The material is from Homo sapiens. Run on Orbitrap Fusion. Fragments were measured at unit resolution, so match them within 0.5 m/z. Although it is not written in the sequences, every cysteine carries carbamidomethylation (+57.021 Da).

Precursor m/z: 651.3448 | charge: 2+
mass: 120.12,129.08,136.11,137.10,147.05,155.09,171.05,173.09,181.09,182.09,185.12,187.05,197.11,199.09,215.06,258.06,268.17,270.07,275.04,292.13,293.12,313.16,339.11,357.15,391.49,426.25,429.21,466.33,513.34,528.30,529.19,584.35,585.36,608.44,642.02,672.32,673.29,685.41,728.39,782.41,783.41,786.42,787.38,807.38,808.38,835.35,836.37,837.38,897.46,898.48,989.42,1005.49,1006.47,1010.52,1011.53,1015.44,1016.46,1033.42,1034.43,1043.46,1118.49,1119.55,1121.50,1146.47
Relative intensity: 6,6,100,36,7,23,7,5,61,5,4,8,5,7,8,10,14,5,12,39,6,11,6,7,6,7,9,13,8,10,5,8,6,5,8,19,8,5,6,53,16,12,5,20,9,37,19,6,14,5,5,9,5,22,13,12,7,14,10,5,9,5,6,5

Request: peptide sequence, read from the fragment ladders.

The precursor has m/z 651.3448 and charge 2+, which gives a neutral mass of 1300.675 Da.

y series, C-terminal residue first, counted from water plus a proton (19.018):
y 155.09: +136.07 = an unassigned stretch
y 313.16: +158.07 = a gap consistent with A + S, or G + T
y 426.25: +113.09 = L/I
y 513.34: +87.09 = S
y 584.35: +71.01 = A
y 685.41: +101.06 = T
y 782.41: +97.00 = P
y 897.46: +115.05 = D
y 1010.52: +113.06 = L/I
Final y -> MH+: 291.16 = a gap consistent with C(+57.02) + M, or K/Q + Y

From a start of one proton (1.007), the b ions read from the N-terminal end:
b2 292.13: +291.12 = a gap consistent with C(+57.02) + M, or K/Q + Y
b 989.42: +697.29 = an unassigned stretch
Delta mass, final b ion to full peptide (MH+ minus water): 294.25 = a gap consistent with F + F, or F + M(+15.99), or M + Y, or M(+15.99) + M(+15.99)

Putting the steps together: (291.12 Da)LDPTASL(158.07 Da)(136.07 Da). This is not a full sequence. L stands for leucine or isoleucine, which have the same mass.

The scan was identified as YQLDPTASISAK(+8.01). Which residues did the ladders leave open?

Gap 291.12 -> YQ (291.122)
Gap 158.07 -> SA (158.069)
Gap 136.07 -> K(+8.01) (136.109)
The whole peptide comes to 1300.675 Da, against 1300.675 measured.

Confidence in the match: almost certain
Peak assignments:
* 155.09 = y1
* 313.16 = y3
* 426.25 = y4
* 513.34 = y5
* 584.35 = y6
* 685.41 = y7
* 782.41 = y8
* 897.46 = y9
* 1010.52 = y10
* 292.13 = b2
* 989.42 = b9
* 1121.50 = y11-NH3
* 275.04 = b2-NH3
* 783.41 = y8 13C
* 898.48 = y9 13C
* 1011.53 = y10 13C